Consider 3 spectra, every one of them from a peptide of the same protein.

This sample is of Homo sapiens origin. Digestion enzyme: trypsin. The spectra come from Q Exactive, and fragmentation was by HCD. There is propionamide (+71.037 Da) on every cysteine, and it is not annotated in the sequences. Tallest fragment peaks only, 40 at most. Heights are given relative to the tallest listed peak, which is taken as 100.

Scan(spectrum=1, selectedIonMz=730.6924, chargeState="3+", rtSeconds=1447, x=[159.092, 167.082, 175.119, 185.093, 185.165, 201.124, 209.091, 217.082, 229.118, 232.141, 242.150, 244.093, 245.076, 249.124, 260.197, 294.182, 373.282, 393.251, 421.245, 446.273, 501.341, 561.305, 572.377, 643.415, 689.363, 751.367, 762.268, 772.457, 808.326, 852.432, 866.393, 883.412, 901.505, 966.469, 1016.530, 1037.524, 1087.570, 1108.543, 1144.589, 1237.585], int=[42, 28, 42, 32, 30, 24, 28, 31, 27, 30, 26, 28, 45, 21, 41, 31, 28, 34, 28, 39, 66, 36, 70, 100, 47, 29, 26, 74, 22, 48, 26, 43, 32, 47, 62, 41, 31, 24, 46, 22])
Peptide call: EPIVDNTNYGADEEAAGALLK
Probability correct: 99%
Not ruled out: n/a
Labelled peaks: 643.415: y7+, 772.457: y8+, 572.377: y6+, 501.341: y5+, 1016.530: y10+, 1144.589: y12+, 245.076: int(DE), 883.412: b8+, 260.197: y2+, 901.505: y9+, 217.082: int(DE-CO), 1087.570: y11+, 751.367: b7-H2O+, 209.091: b2-H2O+, 373.282: y3+, 244.093: int(GAD), 421.245: b4-H2O+, 866.393: b8-NH3+, 242.150: int(GAL)

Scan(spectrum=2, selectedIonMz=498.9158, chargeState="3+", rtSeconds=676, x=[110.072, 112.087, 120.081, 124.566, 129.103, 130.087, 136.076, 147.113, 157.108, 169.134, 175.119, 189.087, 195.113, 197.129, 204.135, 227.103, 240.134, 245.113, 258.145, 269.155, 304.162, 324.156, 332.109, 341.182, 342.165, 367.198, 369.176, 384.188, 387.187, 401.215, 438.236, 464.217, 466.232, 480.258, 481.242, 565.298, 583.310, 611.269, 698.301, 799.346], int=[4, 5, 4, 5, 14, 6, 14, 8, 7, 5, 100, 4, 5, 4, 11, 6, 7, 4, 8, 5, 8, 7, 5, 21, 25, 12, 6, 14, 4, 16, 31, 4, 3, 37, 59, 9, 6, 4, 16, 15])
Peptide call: EKEPVLTSEDYGK
Probability correct: 99%
Not ruled out: n/a
Labelled peaks: 698.301: y6+, 799.346: y7+, 129.103: y1-H2O+, 136.076: imm. Y, 367.198: y3+, 204.135: y2+, 565.298: b5-H2O+, 258.145: b2+, 147.113: y1+, 240.134: b2-H2O+, 130.087: y1-NH3+, 369.176: b3-H2O+, 583.310: b5+, 332.109: int(SED), 611.269: y5+, 464.217: y4-H2O+, 387.187: b3+, 466.232: b4-H2O+

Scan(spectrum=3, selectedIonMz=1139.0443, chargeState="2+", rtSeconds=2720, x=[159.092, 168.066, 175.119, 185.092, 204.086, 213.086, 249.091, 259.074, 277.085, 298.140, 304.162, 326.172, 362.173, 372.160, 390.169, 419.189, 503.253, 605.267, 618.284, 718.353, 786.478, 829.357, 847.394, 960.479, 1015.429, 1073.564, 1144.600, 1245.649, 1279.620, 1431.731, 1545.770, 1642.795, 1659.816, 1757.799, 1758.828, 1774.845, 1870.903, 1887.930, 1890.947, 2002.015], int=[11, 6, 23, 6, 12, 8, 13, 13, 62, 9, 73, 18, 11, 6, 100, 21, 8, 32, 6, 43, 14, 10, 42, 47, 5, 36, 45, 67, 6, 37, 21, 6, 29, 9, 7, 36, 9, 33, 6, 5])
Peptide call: M[+15.9949]EILDNNWTALLELWDER
Probability correct: 99%
Not ruled out: n/a
Labelled peaks: 390.169: b3+, 304.162: y2+, 1245.649: y10+, 277.085: b2+, 960.479: y7+, 1144.600: y9+, 718.353: y5+, 847.394: y6+, 1431.731: y11+, 1774.845: y14+, 1073.564: y8+, 1887.930: y15+, 605.267: y4+, 1659.816: y13+, 175.119: y1+, 1545.770: y12+, 419.189: y3+, 326.172: b3-CH4SO+, 259.074: b2-H2O+, 249.091: a2+, 362.173: a3+, 159.092: imm. W, 1757.799: y14-NH3+, 1870.903: y15-NH3+, 503.253: b4+, 213.086: b2-CH4SO+, 372.160: b3-H2O+, 1642.795: y13-NH3+, 618.284: b5+, 1015.429: b8-NH3+

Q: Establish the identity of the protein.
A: Spectrin alpha chain, erythrocytic 1 (SPTA1, P02549).